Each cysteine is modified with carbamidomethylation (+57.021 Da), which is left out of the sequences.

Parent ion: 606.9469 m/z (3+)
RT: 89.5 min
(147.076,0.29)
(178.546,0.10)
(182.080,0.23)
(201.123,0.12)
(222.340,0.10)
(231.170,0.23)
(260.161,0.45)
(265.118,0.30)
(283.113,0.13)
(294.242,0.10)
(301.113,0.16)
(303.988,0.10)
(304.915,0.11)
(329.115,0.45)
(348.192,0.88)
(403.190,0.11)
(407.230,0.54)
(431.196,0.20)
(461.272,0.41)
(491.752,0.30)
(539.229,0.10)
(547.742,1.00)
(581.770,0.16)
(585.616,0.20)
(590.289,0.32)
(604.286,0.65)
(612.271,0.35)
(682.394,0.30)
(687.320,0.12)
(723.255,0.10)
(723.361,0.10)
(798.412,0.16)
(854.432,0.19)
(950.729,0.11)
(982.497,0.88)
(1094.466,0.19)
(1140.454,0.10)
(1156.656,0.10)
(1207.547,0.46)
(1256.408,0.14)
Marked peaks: 547.742 [b10²⁺] | 604.286 [b11²⁺] | 1207.547 [b11] | 329.115 [y2] | 612.271 [y5] | 265.118 [y2-CH4SO] | 182.080 [y1] | 431.196 [internal PSVM[Oxidation]] | 1094.466 [b10] | 687.320 [b13-H2O²⁺] | 539.229 [b10-NH3²⁺]
Best match: TGHGHVNYNNIPSVM[Oxidation]Y
Est. probability: 80%
Competing matches: none in contention
Neutral mass: 1817.819 Da

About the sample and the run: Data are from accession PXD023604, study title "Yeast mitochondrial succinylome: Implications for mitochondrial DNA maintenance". The sample derives from Saccharomyces cerevisiae. The sample: material: mitochondria (mitoplasts); genotype: wild type; extract: anti-succinyllysine enrichment. Digestion of the proteins employed trypsin. Fragmentation by HCD; spectra measured on LTQ Orbitrap Elite.